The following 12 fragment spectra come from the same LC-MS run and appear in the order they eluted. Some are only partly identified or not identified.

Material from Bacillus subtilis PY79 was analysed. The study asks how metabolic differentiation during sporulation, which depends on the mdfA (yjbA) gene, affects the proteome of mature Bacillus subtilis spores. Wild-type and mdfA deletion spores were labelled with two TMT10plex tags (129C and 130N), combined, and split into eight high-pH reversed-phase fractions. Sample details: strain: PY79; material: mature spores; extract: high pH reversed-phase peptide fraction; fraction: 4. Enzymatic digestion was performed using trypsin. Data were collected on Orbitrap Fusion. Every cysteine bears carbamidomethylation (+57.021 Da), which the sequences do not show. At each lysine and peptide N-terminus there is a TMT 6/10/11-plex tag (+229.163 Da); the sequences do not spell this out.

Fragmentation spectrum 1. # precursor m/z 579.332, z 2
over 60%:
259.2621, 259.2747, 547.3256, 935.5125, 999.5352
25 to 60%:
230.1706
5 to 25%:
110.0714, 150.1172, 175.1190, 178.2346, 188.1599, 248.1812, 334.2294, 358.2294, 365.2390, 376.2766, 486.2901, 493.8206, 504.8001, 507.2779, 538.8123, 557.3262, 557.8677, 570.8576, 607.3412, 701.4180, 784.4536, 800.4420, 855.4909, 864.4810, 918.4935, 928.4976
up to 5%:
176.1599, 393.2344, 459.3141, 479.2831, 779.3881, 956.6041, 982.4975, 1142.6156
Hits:
* QQALGGAAGR (85%)
Calculated monoisotopic mass: 1156.6516 Da
Identified fragments: 175.1190 is y1 | 800.4420 is y9 | 358.2294 is b1 | 486.2901 is b2 | 557.3262 is b3 | 784.4536 is b6 | 855.4909 is b7 | 230.1706 is intact tag

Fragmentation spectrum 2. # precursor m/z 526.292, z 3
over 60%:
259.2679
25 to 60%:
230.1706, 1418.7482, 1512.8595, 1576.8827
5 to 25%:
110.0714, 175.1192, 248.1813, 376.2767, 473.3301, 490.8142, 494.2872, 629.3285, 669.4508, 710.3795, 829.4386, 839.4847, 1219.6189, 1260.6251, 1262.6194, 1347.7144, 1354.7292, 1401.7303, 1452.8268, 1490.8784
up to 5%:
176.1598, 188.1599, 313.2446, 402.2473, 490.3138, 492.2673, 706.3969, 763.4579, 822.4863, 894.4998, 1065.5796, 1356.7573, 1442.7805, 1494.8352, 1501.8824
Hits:
* DFHQLSGGEK via the M+1 peak (45%)
Identified fragments: 376.2767 is y1 | 706.3969 is y5 | 492.2673 is b2 | 629.3285 is b3 | 110.0714 is imm. H | 230.1706 is intact tag

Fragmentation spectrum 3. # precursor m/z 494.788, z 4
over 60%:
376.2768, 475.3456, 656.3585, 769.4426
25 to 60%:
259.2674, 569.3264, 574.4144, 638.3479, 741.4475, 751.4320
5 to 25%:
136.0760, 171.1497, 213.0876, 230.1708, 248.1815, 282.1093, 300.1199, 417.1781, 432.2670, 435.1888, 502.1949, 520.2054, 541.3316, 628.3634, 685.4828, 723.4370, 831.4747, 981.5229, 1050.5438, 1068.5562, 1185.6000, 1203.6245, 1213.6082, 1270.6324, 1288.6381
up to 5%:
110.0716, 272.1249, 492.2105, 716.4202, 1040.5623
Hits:
* TTHSIPDSYGIVVK via the M+1 peak (99%)
Calculated monoisotopic mass: 1974.1192 Da
Identified fragments: 376.2768 is y1 | 475.3456 is y2 | 574.4144 is y3 | 432.2670 is b2 | 569.3264 is b3 | 656.3585 is b4 | 769.4426 is b5 | 981.5229 is b7 | 1068.5562 is b8 | 1288.6381 is b10 | 638.3479 is b4-H2O | 751.4320 is b5-H2O | 1050.5438 is b8-H2O | 1213.6082 is b9-H2O | 1270.6324 is b10-H2O | 541.3316 is a3 | 628.3634 is a4 | 741.4475 is a5 | 1040.5623 is a8 | 213.0876 is internal PD | 282.1093 is internal PDS-H2O | 300.1199 is internal PDS | 520.2054 is internal PDSYG | 110.0716 is imm. H | 136.0760 is imm. Y | 230.1708 is intact tag

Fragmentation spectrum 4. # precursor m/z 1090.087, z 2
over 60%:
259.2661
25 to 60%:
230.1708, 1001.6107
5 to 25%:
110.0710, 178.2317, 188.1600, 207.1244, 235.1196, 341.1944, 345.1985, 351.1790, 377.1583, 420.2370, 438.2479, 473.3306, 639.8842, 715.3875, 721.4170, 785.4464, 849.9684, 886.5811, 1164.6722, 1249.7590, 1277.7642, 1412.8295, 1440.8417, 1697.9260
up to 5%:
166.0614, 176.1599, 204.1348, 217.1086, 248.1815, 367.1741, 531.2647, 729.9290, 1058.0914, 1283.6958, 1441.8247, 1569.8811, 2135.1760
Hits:
* IAADDVFSSHM[Oxidation]AVAAAK via the M+1 peak (60%)
Identified fragments: 715.3875 is b5 | 110.0710 is imm. H | 230.1708 is intact tag

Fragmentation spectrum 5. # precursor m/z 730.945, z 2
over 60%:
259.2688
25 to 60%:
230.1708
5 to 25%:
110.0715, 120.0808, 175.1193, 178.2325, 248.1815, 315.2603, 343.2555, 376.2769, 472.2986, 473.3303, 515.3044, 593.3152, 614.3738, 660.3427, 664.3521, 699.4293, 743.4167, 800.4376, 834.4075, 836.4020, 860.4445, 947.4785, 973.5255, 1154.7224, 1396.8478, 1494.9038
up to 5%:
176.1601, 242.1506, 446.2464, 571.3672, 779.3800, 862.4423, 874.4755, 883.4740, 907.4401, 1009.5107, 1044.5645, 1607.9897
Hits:
* LSDDITLPK via the M+1 peak (85%)
Calculated monoisotopic mass: 1458.8699 Da
Identified fragments: 376.2769 is y1 | 473.3303 is y2 | 343.2555 is b1 | 660.3427 is b4 | 874.4755 is b6 | 315.2603 is a1 | 230.1708 is intact tag

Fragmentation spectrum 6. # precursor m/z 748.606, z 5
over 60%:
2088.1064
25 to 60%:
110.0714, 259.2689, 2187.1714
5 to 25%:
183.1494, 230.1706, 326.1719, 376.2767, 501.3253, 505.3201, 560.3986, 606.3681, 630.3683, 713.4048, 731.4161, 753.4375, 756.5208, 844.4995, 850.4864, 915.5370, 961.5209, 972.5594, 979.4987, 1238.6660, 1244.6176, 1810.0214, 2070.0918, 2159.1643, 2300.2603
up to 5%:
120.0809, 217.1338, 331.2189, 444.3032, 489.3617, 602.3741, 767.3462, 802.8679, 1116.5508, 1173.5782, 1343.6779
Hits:
* GTDLKVGAQNM[Oxidation]HFEESGAFTGEISPVALK via the M+2 peak (55%)
Identified fragments: 376.2767 is y1 | 489.3617 is y2 | 560.3986 is y3 | 756.5208 is y5 | 713.4048 is b10-NH3++ | 110.0714 is imm. H | 120.0809 is imm. F | 230.1706 is intact tag

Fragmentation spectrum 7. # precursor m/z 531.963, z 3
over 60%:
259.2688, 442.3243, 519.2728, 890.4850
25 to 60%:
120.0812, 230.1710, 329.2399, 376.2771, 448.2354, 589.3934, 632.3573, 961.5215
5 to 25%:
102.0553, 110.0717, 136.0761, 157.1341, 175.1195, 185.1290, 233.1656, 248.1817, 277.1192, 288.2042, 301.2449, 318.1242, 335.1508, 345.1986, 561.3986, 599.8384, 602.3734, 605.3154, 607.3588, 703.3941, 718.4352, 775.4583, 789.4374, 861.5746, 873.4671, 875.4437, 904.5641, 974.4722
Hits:
* VIFEGDALAICR via the M+1 peak (99%)
Calculated monoisotopic mass: 1591.8595 Da
Identified fragments: 175.1195 is y1 | 335.1508 is y2 | 448.2354 is y3 | 519.2728 is y4 | 632.3573 is y5 | 703.3941 is y6 | 875.4437 is y8 | 329.2399 is b1 | 442.3243 is b2 | 589.3934 is b3 | 718.4352 is b4 | 775.4583 is b5 | 890.4850 is b6 | 961.5215 is b7 | 318.1242 is y2-NH3 | 301.2449 is a1 | 561.3986 is a3 | 157.1341 is internal AL-CO | 185.1290 is internal AL | 277.1192 is internal FE | 102.0553 is imm. E | 120.0812 is imm. F | 230.1710 is intact tag

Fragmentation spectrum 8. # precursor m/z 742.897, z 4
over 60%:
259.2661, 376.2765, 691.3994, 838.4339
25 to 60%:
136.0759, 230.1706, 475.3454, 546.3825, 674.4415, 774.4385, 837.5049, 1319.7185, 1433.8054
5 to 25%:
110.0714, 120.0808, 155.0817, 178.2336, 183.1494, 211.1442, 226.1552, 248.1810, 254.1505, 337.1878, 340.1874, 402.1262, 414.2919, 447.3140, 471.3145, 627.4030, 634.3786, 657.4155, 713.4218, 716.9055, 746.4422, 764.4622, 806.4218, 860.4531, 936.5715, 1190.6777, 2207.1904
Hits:
* AIGYGM[Oxidation]PGVTVN[Deamidated]GNDPLEVYQAVK via the M+1 peak (60%)
* AIGYGM[Oxidation]PGVTVNGNDPLEVYQAVK via the M+2 peak (20%)
* AIGYGM[Oxidation]PGVTVNGN[Deamidated]DPLEVYQAVK via the M+1 peak (10%)
A deamidated peptide is hard to tell from a heavier isotope of the unmodified one.
Identified fragments, assuming the first: 376.2765 is y1 | 475.3454 is y2 | 546.3825 is y3 | 674.4415 is y4 | 837.5049 is y5 | 936.5715 is y6 | 414.2919 is b2 | 471.3145 is b3 | 634.3786 is b4 | 691.3994 is b5 | 838.4339 is b6 | 657.4155 is y4-NH3 | 774.4385 is b6-CH4SO | 155.0817 is internal PG | 183.1494 is internal PL-CO | 211.1442 is internal PL | 254.1505 is internal PGV | 340.1874 is internal PLE | 402.1262 is internal N[Deamidated]GND | 136.0759 is imm. Y | 230.1706 is intact tag

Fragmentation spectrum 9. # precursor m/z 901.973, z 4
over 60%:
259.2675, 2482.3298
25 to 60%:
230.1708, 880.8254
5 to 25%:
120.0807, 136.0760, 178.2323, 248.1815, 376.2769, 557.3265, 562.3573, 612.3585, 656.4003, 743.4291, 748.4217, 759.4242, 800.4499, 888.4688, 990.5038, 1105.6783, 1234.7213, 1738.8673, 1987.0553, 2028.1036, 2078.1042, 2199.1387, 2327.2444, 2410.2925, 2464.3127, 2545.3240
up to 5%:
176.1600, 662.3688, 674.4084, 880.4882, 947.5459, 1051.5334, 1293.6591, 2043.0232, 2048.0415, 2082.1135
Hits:
* NVNVSGFTAIGDPDYDYKENPVVALQYR via the M+2 peak (90%)
Calculated monoisotopic mass: 3601.8459 Da
Identified fragments: 1987.0553 is y14 | 2199.1387 is y16 | 557.3265 is b3 | 656.4003 is b4 | 743.4291 is b5 | 800.4499 is b6 | 120.0807 is imm. F | 136.0760 is imm. Y | 230.1708 is intact tag

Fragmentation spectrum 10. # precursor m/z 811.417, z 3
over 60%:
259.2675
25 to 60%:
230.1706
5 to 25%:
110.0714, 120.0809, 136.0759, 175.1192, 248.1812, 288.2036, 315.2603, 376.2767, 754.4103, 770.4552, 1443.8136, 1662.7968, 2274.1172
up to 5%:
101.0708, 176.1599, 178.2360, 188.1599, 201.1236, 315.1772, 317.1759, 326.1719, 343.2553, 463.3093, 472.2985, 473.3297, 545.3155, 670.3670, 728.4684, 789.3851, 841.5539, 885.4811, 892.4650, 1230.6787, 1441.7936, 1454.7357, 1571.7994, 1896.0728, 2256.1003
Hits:
* IEYPEGMYLSIDQPSVALR with a sodium ion in place of a proton (+21.982 Da); the site is not settled (40%)
Identified fragments: 175.1192 is y1 | 288.2036 is y2 | 770.4552 is y7 | 1571.7994 is y14 | 343.2553 is b1 | 472.2985 is b2 | 1662.7968 is b12 | 315.2603 is a1 | 101.0708 is imm. Q | 136.0759 is imm. Y | 230.1706 is intact tag

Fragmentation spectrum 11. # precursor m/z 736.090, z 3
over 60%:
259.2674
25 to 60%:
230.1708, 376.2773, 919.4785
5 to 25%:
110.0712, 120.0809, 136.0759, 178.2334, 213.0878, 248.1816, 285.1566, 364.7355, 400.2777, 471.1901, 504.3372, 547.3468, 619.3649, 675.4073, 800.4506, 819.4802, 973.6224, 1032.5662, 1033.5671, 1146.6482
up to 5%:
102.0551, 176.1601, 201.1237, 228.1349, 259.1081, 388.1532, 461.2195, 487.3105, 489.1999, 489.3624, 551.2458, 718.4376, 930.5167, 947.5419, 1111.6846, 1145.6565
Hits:
* GIFQEDILIQTVDQK via the M+1 peak (99%)
Calculated monoisotopic mass: 2204.2458 Da
Identified fragments: 376.2773 is y1 | 504.3372 is y2 | 619.3649 is y3 | 718.4376 is y4 | 819.4802 is y5 | 947.5419 is y6 | 400.2777 is b2 | 547.3468 is b3 | 675.4073 is b4 | 919.4785 is b6 | 1032.5662 is b7 | 1145.6565 is b8 | 487.3105 is y2-NH3 | 930.5167 is y6-NH3 | 102.0551 is imm. E | 120.0809 is imm. F | 230.1708 is intact tag | 1033.5671 is b7 13C

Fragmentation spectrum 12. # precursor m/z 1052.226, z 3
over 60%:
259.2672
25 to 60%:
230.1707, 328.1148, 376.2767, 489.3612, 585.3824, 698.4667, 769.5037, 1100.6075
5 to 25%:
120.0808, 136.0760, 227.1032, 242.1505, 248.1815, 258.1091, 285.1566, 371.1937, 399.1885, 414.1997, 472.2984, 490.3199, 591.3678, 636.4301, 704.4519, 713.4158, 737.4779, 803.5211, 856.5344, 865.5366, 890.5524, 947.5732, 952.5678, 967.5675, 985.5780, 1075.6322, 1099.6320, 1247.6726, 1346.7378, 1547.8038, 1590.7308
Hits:
* IELIASEN[Deamidated]FVSEAVM[Oxidation]EAQGSVLTNK (98%)
Calculated monoisotopic mass: 3153.6521 Da
Identified fragments: 376.2767 is y1 | 490.3199 is y2 | 591.3678 is y3 | 704.4519 is y4 | 803.5211 is y5 | 890.5524 is y6 | 947.5732 is y7 | 1075.6322 is y8 | 472.2984 is b2 | 585.3824 is b3 | 698.4667 is b4 | 769.5037 is b5 | 856.5344 is b6 | 985.5780 is b7 | 1100.6075 is b8 | 1247.6726 is b9 | 1346.7378 is b10 | 967.5675 is b7-H2O | 120.0808 is imm. F | 230.1707 is intact tag